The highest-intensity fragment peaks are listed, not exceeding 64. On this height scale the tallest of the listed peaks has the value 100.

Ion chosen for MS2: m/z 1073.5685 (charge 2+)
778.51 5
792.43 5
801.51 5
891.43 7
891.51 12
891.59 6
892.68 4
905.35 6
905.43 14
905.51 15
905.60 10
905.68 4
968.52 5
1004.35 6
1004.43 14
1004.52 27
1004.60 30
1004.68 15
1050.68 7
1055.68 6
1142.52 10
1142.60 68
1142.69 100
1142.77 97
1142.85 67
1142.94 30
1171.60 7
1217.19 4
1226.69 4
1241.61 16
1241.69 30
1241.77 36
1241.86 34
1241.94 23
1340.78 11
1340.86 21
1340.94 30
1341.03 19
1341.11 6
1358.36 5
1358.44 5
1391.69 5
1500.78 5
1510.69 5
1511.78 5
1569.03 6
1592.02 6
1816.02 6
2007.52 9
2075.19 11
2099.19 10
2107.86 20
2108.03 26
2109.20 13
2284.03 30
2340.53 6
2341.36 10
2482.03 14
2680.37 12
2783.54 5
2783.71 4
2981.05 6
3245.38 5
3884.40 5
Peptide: IGDEYDIVVPDTQLSLAIGK
Match probability: 60%
Close rivals: none in contention
Precursor neutral mass: 2145.122 Da
Identified fragments: 778.51 (a7+), 905.51 (b8+), 1004.60 (b9+), 1142.69 (y11+), 1241.77 (y12+), 1340.94 (y13+), 1569.03 (y15+)

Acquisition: The study's record names Mycoplasmoides genitalium G37 and Mycoplasma mycoides subsp. capri str. GM12. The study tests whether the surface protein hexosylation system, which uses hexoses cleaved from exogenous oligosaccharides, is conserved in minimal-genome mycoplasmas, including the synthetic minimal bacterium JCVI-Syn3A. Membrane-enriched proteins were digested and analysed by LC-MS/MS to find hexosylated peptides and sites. The sample: strain: JCVI-Syn3A; material: membrane-enriched cell fraction; genotype: synthetic minimal genome; medium: SP4 medium with 3 mg/mL maltose; time: stationary phase; extract: trypsin/Lys-C digest, C18 cleanup. enzyme=trypsin. Recorded on LTQ Orbitrap Velos Pro. Fragment m/z values are accurate only to about 0.5.